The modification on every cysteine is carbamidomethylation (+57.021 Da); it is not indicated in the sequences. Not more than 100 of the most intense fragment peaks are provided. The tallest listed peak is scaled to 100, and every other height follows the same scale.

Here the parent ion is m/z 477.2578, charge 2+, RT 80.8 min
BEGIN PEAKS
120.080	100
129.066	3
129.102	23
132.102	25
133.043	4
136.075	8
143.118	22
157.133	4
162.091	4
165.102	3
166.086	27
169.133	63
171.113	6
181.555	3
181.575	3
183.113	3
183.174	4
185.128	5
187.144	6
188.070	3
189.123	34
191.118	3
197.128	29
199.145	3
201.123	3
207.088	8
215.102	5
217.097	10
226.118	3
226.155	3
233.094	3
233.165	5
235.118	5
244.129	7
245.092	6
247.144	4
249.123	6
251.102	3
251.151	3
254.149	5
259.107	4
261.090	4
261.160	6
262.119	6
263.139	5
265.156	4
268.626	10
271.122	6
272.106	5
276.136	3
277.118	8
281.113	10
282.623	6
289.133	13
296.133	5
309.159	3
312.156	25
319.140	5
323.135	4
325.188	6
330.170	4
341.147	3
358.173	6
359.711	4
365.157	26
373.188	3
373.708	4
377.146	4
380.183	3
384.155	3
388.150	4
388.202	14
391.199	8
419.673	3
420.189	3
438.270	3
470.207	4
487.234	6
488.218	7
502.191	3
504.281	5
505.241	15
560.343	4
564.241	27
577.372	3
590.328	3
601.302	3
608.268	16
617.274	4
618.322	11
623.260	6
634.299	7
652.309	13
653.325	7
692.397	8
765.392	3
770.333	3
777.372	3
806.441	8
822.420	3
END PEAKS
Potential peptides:
#1 FNDKFIGL (prob. 0.99)
PTMs: none
Molecular formula: C46H68N10O12
Precursor mass error: -0.8 ppm
Explained intensity: 32%
Bond coverage: 7 of 7
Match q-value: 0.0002
Source protein: Synaptic vesicle glycoprotein 2A (SV2A, Q7L0J3)
Precursor neutral mass: 952.501 Da
Fragment annotation: Imm-F (120.08), y1 (132.10), y2-H2O (171.11), y2 (189.12), b2-NH3 (245.09), b2 (262.12), NDK internal (358.17), b3 (377.15), DKF internal (391.20), b4-H2O (487.23), b4-NH3 (488.22), DKFI internal (504.28), b4 (505.24), y5-NH3 (560.34), y5 (577.37), b5-H2O (634.30), b5 (652.31), y6 (692.40), b6 (765.39), y7 (806.44), b7 (822.42)

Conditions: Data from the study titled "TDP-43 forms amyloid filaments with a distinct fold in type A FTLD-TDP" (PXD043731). The biological material was derived from Homo sapiens. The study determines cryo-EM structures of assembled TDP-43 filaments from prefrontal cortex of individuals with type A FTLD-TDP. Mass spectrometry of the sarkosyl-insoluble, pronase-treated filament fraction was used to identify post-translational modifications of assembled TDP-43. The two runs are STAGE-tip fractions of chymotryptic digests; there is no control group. Cleaved with chymotrypsin. Recorded with HCD fragmentation (instrument: Orbitrap Eclipse).